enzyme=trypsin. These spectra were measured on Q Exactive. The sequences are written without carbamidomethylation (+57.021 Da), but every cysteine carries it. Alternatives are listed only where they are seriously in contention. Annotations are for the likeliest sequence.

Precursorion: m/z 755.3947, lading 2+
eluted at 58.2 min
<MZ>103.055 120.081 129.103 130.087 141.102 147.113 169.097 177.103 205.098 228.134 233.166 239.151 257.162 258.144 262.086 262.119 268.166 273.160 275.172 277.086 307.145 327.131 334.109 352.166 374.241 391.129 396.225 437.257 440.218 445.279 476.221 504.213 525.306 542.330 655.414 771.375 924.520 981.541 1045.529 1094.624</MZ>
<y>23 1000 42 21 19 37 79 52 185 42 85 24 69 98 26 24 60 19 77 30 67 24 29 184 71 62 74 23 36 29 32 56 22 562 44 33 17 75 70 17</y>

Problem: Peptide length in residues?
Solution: Number of residues: 14.

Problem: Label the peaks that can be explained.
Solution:
- 147.11: y_1
- 275.17: y_2
- 374.24: y_3
- 445.28: y_4
- 542.33: y_5
- 655.41: y_6
- 1045.53: y_10
- 205.10: b_2
- 352.17: b_3
- 129.10: y_1-H2O
- 130.09: y_1-NH3
- 257.16: y_2-H2O
- 258.14: y_2-NH3
- 525.31: y_5-NH3
- 924.52: y_9-CH4SO
- 981.54: y_10-CH4SO
- 1094.62: y_11-CH4SO
- 177.10: a_2
- 141.10: int(PA-CO)
- 169.10: int(PA)
- 228.13: int(VQ)
- 262.09: int(GGM[+15.9949])
- 268.17: int(PAV)
- 277.09: int(M[+15.9949]E)
- 334.11: int(GM[+15.9949]E)
- 391.13: int(GGM[+15.9949]E)
- 396.23: int(PAVQ)
- 120.08: F immonium

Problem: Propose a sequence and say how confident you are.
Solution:
#1 FGFIGGM[+15.9949]EIPAVQK	near certain